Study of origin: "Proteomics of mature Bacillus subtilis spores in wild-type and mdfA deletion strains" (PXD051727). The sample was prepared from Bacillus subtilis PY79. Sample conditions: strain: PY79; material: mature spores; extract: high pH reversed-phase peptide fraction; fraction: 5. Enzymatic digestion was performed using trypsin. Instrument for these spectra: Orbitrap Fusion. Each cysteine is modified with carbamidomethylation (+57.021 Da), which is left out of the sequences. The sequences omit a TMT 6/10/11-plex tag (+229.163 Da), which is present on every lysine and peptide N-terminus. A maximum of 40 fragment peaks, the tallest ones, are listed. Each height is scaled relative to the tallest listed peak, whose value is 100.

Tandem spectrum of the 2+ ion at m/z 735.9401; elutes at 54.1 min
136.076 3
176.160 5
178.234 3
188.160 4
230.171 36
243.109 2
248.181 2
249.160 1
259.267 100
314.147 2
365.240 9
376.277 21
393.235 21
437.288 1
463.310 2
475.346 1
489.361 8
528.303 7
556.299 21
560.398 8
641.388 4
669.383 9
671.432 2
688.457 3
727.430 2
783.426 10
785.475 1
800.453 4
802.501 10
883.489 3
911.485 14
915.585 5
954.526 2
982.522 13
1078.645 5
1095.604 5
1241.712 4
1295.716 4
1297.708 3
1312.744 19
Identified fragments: 136.076 (imm. Y); 230.171 (tag ion); 243.109 (internal NQ); 314.147 (internal NQA); 365.240 (a1); 376.277 (y1); 393.235 (b1); 489.361 (y2); 528.303 (a2); 556.299 (b2); 560.398 (y3); 641.388 (a3); 669.383 (b3); 671.432 (y4-NH3); 688.457 (y4); 727.430 (parent-NH3(2+)); 783.426 (b4); 785.475 (y5-NH3); 802.501 (y5); 883.489 (a5); 911.485 (b5); 915.585 (y6); 954.526 (a6); 982.522 (b6); 1078.645 (y7); 1095.604 (b7)
Top hit: YYINQAIK
Confidence: 99%
Chemical formula: C64[13C]8H113N13[15N]2O17; Theoretical neutral mass: 1469.8648 Da; Precursor error: +0.6 ppm; Intensity explained: 60%; Bonds covered: 7 of 7; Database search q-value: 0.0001; Organism: Bacillus subtilis; Residues the ladder does not order: none